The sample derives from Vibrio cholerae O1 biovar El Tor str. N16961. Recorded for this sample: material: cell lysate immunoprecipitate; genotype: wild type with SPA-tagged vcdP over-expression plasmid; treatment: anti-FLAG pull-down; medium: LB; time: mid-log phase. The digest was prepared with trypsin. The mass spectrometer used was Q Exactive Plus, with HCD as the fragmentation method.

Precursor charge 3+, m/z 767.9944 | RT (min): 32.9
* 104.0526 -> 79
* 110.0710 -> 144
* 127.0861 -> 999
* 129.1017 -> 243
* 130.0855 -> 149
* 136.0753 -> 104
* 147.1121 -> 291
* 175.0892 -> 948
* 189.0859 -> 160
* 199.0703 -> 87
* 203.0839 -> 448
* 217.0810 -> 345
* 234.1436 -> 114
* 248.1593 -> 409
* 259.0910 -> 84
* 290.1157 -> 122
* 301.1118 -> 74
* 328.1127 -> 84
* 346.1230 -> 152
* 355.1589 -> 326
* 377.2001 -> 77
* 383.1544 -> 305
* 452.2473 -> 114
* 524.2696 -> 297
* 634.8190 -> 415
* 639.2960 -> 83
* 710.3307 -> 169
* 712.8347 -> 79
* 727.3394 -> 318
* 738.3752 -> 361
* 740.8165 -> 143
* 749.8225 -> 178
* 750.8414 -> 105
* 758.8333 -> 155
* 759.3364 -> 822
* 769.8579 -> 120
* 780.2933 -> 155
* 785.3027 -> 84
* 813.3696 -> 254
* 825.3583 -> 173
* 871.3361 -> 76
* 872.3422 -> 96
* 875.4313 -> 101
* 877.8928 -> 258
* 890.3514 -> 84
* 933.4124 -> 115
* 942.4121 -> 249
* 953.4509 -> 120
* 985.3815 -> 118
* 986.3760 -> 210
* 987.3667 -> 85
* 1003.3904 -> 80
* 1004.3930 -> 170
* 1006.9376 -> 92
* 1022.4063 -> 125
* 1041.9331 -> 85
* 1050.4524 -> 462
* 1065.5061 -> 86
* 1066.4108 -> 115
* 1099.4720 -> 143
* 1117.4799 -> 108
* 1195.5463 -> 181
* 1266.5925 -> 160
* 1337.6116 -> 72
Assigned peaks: 175.0892 [a2], 1050.4524 [y19++], 203.0839 [b2], 248.1593 [y2], 217.0810 [internal SE], 524.2696 [y4], 147.1121 [y1], 877.8928 [y16++], 813.3696 [y15++], 942.4121 [y17++], 129.1017 [y1-H2O], 1195.5463 [y10], 825.3583 [y7], 710.3307 [y6], 189.0859 [internal SE-CO], 1266.5925 [y11], 346.1230 [internal SEE], 130.0855 [y1-NH3], 290.1157 [b3], 953.4509 [y8], 769.8579 [y14++], 933.4124 [y17-H2O++], 1006.9376 [y18++], 199.0703 [internal SE-H2O], 1041.9331 [y19-NH3++], 328.1127 [internal SEE-H2O], 259.0910 [internal EE], 639.2960 [y5], 104.0526 [imm M], 712.8347 [y13++], 377.2001 [y3], 1337.6116 [y12]
ID: AMSEEESNSAANQKDADFETK
Conf.: 99%
Could also be: nothing close
Elemental formula: C92H144N26O41S
Calculated monoisotopic mass: 2300.9703 Da
Cleavages seen: 18 of 20
Taxon: Vibrio cholerae
Observed mass: 2300.961 Da
Order not fixed by the main ion series: A1-M2, N12-Q13